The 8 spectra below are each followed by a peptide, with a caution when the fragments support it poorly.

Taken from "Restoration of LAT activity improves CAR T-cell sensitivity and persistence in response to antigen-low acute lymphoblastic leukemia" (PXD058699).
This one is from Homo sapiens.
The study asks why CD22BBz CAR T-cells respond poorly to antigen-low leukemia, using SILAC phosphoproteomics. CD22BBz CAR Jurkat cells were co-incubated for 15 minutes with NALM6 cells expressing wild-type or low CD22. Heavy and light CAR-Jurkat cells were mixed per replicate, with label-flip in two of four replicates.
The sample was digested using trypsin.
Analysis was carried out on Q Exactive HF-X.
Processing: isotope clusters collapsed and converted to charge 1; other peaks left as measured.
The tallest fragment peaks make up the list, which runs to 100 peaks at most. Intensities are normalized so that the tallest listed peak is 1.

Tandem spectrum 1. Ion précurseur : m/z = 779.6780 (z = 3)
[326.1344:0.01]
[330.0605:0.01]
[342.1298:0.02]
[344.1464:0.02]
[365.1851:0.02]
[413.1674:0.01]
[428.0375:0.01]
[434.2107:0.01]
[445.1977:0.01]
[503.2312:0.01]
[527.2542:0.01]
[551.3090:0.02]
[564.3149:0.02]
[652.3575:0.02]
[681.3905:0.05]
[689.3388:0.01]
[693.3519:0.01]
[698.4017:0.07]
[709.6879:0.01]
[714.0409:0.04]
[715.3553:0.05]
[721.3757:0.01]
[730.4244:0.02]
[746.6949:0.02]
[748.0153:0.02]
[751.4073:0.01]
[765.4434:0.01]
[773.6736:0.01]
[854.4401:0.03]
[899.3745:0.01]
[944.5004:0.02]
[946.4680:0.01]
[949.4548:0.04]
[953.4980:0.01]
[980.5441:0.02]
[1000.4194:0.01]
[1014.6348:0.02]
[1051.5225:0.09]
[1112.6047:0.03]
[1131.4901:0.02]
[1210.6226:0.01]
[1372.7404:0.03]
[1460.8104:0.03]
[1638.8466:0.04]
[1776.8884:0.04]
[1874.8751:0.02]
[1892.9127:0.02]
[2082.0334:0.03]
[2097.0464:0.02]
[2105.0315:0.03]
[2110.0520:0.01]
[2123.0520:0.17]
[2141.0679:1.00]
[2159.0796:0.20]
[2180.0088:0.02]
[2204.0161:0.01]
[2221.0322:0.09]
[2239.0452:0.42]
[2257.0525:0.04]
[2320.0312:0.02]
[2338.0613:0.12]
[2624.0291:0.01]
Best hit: SR(+6)DS(ph)S(ph)HER(+6)TESQLTPC(cam)IR(+6)
Posterior probability: 0.80
Also possible: S(ph)R(+6)DSS(ph)HER(+6)TESQLTPC(cam)IR(+6) (confidence 0.10)
The site of the modification is ambiguous.
Measured neutral mass: 2336.012 Da
Identified fragments, assuming the first: 365.1851 b3; 434.2107 b4-H3PO4; 551.3090 y4; 652.3575 y5; 751.4073 y12^2; 765.4434 y6; 773.6736 precursor-H2O^3; 854.4401 y14-H3PO4^2; 980.5441 y8; 1210.6226 y10; 1372.7404 y11; 1638.8466 y13; 1874.8751 y15-H3PO4

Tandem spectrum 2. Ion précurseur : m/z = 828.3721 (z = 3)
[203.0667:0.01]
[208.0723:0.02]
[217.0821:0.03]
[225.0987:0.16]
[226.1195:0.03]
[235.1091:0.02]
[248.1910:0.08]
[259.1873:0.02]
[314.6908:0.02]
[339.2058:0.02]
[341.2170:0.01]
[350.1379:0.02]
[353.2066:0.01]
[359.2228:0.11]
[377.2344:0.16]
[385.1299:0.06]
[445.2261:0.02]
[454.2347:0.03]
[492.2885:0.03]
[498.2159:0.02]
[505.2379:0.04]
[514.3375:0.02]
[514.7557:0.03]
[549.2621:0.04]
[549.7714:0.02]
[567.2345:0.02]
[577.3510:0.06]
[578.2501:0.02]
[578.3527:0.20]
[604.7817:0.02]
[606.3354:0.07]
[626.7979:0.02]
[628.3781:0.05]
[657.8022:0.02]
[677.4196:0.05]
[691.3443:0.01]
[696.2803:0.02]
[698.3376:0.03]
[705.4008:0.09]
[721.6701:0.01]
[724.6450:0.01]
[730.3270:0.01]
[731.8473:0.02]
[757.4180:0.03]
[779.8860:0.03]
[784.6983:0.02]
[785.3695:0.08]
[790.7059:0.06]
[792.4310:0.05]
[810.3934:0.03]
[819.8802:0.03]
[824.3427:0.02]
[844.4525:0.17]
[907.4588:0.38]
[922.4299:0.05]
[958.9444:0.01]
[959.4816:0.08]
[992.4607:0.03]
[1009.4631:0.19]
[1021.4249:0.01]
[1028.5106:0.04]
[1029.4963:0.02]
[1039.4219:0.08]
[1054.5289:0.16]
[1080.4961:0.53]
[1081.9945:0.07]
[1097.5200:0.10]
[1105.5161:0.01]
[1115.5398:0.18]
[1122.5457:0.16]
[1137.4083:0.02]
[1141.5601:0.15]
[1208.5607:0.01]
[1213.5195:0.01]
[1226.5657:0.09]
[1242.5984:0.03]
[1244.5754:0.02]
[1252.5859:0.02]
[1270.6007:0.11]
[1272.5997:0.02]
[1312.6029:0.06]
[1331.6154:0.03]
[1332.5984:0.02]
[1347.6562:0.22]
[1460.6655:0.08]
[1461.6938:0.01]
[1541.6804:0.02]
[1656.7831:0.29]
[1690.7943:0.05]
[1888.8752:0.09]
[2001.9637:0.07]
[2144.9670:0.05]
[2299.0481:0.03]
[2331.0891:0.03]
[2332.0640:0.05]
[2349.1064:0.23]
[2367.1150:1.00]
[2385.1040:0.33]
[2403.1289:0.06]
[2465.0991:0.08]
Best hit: LR(+6)TDNVSDFSESS(ph)DSENSNK(+4)R(+6)
Posterior probability: 0.98
Modified residues: a heavy SILAC label on R2, phosphorylation on S13, a SILAC label on K20 and a heavy SILAC label on R21 | Precursor mass error: -0.2 ppm | Backbone bonds with an ion: 13 of 20 | Measured neutral mass: 2482.094 Da
Identified fragments: 259.1873 b2-NH3; 314.6908 y5^2; 350.1379 int. SDF; 353.2066 b6^2; 445.2261 b8-H2O^2; 454.2347 b8^2; 492.2885 b4; 514.3375 y4; 514.7557 y9-H3PO4^2; 606.3354 b5; 626.7979 b11-H2O^2; 628.3781 y5; 705.4008 b6; 757.4180 y6; 792.4310 b7; 844.4525 y7; 907.4588 b8; 959.4816 y8; 1028.5106 y9-H3PO4; 1054.5289 b9; 1115.5398 y10-H3PO4; 1141.5601 b10; 1213.5195 y10; 1244.5754 y11-H3PO4; 1252.5859 b11-H2O; 1270.6007 b11; 1331.6154 y12-H3PO4; 1541.6804 b14-H3PO4

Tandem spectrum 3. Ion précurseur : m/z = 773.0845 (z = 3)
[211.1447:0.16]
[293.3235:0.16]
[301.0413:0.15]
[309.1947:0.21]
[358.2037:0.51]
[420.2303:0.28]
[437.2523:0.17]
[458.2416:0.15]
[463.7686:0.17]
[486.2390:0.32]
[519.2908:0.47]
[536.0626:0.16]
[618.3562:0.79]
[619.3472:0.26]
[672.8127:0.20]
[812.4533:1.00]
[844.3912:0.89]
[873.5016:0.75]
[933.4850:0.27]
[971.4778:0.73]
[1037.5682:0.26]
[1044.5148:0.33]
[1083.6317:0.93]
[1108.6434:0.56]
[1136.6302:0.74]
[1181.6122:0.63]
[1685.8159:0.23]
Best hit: AGR(+6)PVMPPPQVPLPTSSIS(ph)PAK(+4)
Posterior probability: 0.60
Also possible: AGR(+6)PVMPPPQVPLPTSS(ph)ISPAK(+4) (confidence 0.15); AGR(+6)PVMPPPQVPLPTS(ph)SISPAK(+4) (confidence 0.10)
The site of the modification is ambiguous.
Measured neutral mass: 2316.232 Da
Identified fragments, assuming the first: 211.1447 int. PL; 358.2037 b7^2; 437.2523 y9-H3PO4^2; 486.2390 y9^2; 519.2908 b10^2; 618.3562 b6; 812.4533 b8; 873.5016 y9-H3PO4; 971.4778 y9; 1037.5682 b10; 1083.6317 y11-H3PO4; 1108.6434 a11; 1136.6302 b11; 1181.6122 y11

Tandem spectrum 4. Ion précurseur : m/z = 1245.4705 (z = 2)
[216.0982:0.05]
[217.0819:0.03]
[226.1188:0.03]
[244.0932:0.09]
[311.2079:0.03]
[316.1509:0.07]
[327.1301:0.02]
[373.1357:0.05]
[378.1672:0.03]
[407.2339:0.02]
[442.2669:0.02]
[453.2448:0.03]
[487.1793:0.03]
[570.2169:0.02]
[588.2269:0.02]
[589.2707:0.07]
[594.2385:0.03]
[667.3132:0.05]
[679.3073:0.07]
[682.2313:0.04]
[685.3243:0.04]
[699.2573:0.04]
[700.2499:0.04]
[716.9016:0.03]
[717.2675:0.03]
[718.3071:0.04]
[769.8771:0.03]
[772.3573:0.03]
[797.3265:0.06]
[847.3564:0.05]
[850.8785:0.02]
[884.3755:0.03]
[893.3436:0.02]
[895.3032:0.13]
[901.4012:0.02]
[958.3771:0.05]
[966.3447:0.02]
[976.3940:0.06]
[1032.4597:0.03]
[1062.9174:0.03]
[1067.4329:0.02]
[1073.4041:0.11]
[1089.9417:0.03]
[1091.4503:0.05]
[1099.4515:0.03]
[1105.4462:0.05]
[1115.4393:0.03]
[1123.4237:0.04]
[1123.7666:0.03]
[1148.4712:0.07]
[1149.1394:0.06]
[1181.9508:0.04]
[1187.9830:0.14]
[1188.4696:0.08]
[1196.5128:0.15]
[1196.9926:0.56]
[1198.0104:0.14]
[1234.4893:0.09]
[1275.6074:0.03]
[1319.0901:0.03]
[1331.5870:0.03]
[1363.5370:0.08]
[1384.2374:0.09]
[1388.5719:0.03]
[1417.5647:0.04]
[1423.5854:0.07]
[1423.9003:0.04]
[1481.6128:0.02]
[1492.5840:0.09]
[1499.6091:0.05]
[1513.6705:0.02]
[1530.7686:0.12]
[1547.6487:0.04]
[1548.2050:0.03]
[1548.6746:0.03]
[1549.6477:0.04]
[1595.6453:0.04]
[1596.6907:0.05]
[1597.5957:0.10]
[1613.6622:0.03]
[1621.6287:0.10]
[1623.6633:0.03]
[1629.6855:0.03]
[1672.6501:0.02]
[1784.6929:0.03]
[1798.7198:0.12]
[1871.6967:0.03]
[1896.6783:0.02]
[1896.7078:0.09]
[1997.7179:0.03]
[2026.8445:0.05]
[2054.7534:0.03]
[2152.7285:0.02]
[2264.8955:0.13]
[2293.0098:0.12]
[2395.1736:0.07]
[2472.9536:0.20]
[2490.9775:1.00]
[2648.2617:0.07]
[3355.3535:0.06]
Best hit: SEVYDPSDPTGSDSSAPGS(ph)S(ph)PER(+6)
Posterior probability: 0.90
Modified residues: phosphorylation on S19, phosphorylation on S20 and a heavy SILAC label on R23 | Precursor mass error: +0.5 ppm | Backbone bonds with an ion: 9 of 22 | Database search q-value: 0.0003 | Measured neutral mass: 2488.926 Da
Identified fragments: 217.0819 b2; 316.1509 b3; 407.2339 y3; 594.2385 b5; 700.2499 y13^2; 797.3265 y7-H3PO4; 893.3436 b8; 895.3032 y7; 966.3447 y8; 1091.4503 b10; 1148.4712 b11; 1499.6091 y15-H3PO4; 1595.6453 b16; 1597.5957 y15; 1798.7198 y18-H3PO4; 1896.7078 y18

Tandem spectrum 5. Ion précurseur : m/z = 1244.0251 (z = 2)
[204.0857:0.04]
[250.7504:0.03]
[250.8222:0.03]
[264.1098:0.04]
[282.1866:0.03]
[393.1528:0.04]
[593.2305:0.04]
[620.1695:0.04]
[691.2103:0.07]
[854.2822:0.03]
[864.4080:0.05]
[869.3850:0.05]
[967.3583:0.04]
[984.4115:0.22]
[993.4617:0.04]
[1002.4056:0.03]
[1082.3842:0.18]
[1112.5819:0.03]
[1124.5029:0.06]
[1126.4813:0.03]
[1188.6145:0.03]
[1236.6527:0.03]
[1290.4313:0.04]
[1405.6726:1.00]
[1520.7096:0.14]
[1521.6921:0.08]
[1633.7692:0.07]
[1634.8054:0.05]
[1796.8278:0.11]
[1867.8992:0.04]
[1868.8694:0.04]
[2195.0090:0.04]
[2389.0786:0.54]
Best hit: HGS(ph)EEAYIDPIAMEYYNWGR(+6)
Posterior probability: 0.99
Modified residues: phosphorylation on S3 and a heavy SILAC label on R20 | Precursor mass error: +0.4 ppm | Backbone bonds with an ion: 8 of 19 | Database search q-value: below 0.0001 | Measured neutral mass: 2486.036 Da
Identified fragments: 264.1098 b3-H3PO4; 393.1528 b4-H3PO4; 593.2305 b6-H3PO4; 620.1695 b5; 691.2103 b6; 854.2822 b7; 864.4080 y6; 869.3850 b8-H3PO4; 967.3583 b8; 984.4115 b9-H3PO4; 993.4617 y7; 1082.3842 b9; 1124.5029 y8; 1405.6726 y11; 1520.7096 y12; 1633.7692 y13; 1796.8278 y14; 1867.8992 y15; 2195.0090 y18-H3PO4

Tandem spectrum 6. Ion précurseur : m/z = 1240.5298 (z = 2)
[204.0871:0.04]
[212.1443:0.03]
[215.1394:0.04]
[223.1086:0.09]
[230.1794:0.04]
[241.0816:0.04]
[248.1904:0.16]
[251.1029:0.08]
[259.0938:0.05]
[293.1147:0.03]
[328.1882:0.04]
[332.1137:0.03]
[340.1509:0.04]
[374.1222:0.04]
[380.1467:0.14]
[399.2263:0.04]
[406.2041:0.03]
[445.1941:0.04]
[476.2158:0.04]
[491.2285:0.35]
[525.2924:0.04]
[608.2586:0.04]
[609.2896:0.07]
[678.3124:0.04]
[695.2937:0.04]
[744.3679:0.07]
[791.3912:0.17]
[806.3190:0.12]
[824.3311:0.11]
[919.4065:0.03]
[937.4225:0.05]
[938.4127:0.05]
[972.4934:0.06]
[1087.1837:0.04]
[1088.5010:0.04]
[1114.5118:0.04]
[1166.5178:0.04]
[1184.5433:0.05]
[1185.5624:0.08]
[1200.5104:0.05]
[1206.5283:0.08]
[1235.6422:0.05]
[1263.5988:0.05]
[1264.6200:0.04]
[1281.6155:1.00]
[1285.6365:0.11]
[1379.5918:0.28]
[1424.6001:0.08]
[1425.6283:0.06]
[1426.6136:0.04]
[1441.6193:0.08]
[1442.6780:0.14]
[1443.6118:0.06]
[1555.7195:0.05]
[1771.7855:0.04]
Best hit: SYEIDSEIC(cam)PPDDLAS(ph)LPSC(cam)K(+4)
Posterior probability: 0.50
Also possible: SYEIDSEIC(cam)PPDDLASLPS(ph)C(cam)K(+4) (confidence 0.35)
The site of the modification is ambiguous.
Measured neutral mass: 2479.045 Da
Identified fragments, assuming the first: 223.1086 a2; 251.1029 b2; 380.1467 b3; 608.2586 b5; 695.2937 b6; 806.3190 b7-H2O; 824.3311 b7; 919.4065 b8-H2O; 937.4225 b8; 1285.6365 y12-H3PO4

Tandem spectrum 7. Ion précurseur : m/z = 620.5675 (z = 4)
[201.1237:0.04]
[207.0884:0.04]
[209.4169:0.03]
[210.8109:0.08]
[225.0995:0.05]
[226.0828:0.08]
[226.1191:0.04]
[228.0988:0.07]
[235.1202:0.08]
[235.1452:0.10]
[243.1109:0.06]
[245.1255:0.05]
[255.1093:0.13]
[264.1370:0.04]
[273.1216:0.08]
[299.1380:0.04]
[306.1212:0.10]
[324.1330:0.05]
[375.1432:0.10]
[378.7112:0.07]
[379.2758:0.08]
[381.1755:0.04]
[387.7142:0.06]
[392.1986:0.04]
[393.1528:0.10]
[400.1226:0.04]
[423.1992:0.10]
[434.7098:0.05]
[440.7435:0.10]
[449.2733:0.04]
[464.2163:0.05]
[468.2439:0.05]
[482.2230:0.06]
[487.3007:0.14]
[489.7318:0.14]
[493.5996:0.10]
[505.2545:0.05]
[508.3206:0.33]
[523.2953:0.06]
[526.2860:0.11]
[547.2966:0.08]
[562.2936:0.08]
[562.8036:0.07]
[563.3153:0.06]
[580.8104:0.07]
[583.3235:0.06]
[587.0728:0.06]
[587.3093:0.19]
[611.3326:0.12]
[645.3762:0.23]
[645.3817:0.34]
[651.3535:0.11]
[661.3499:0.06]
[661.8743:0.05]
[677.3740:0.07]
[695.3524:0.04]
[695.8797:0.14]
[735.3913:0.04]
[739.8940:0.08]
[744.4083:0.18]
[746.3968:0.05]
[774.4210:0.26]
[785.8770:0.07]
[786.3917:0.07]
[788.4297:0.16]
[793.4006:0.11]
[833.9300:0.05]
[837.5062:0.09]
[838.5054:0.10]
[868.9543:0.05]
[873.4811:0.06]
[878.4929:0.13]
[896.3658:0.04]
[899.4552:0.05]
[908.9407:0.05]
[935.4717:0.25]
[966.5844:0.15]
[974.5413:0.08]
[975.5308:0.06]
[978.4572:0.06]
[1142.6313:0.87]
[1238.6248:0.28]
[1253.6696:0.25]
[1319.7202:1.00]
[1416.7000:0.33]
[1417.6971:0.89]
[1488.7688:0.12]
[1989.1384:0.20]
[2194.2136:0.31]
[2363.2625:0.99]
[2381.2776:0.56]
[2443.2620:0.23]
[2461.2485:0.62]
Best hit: EGHS(ph)PLK(+4)APHAQPATVEHEVVR(+6)
Posterior probability: 0.99
Modified residues: phosphorylation on S4, a SILAC label on K7 and a heavy SILAC label on R22 | Precursor mass error: -0.2 ppm | Backbone bonds with an ion: 12 of 21 | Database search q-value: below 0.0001 | Measured neutral mass: 2478.241 Da
Identified fragments: 306.1212 b3-H2O; 324.1330 b3; 378.7112 y6-H2O^2; 379.2758 y3; 387.7142 y6^2; 393.1528 b4-H3PO4; 493.5996 y13^3; 508.3206 y4; 523.2953 y9^2; 562.8036 y10-H2O^2; 645.3762 y5; 739.8940 y13^2; 774.4210 y6; 788.4297 y14^2; 868.9543 b17-H3PO4^2; 873.4811 y7; 908.9407 b17-H2O^2; 974.5413 y8; 1142.6313 y10; 1253.6696 y11-NH3; 1416.7000 b13-H2O; 1989.1384 y18

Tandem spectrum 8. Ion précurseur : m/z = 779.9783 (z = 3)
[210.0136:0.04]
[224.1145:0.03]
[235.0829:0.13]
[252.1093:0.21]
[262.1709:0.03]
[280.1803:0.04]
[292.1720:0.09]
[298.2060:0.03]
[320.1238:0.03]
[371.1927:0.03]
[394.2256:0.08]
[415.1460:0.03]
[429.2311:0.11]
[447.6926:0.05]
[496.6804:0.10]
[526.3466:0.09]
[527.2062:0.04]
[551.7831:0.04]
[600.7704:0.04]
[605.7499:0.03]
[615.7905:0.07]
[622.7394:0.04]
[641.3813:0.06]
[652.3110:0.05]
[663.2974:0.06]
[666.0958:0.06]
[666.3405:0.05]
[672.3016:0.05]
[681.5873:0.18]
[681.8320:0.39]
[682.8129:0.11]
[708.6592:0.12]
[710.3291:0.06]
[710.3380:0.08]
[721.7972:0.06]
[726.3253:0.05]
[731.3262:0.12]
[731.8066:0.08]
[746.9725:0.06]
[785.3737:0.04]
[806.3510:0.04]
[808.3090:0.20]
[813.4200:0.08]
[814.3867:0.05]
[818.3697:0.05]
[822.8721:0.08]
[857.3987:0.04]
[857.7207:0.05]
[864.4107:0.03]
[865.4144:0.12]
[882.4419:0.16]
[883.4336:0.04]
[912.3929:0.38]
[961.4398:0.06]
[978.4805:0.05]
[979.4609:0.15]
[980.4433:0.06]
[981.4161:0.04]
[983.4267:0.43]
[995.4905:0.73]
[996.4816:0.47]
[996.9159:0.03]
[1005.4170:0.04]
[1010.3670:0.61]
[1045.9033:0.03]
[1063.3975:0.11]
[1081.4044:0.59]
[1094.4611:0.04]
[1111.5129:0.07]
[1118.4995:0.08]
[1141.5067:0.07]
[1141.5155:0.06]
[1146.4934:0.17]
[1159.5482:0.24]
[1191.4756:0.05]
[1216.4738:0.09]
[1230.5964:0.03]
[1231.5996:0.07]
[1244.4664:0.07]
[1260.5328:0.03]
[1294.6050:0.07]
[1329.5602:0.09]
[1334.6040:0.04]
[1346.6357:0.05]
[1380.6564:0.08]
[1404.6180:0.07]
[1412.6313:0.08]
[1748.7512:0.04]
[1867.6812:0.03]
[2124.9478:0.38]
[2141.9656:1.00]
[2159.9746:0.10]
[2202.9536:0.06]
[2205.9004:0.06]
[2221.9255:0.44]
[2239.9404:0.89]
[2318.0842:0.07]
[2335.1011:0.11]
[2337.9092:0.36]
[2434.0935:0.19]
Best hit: R(+6)EHS(ph)PDSDAYNS(ph)GDDK(+4)NEK(+4)
Posterior probability: 0.99
Modified residues: a heavy SILAC label on R1, phosphorylation on S4, phosphorylation on S12, a SILAC label on K16 and a SILAC label on K19 | Precursor mass error: -0.0 ppm | Backbone bonds with an ion: 10 of 18 | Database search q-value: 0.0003 | Measured neutral mass: 2336.913 Da
Identified fragments: 262.1709 y2-H2O; 280.1803 y2; 292.1720 b2; 394.2256 y3; 415.1460 int. PDSD; 429.2311 b3; 496.6804 b8-H2O^2; 526.3466 y4; 615.7905 y11-H3PO4^2; 622.7394 b10^2; 710.3291 b6-H3PO4; 808.3090 b6; 813.4200 y7; 822.8721 y15-H3PO4^2; 882.4419 y8-H3PO4; 912.3929 b8-H3PO4; 983.4267 b9-H3PO4; 996.4816 y9-H3PO4; 1010.3670 b8; 1063.3975 b9-H2O; 1081.4044 b9; 1094.4611 y9; 1146.4934 b10-H3PO4; 1159.5482 y10-H3PO4; 1216.4738 a10; 1230.5964 y11-H3PO4; 1244.4664 b10; 1260.5328 b11-H3PO4; 2337.9092 precursor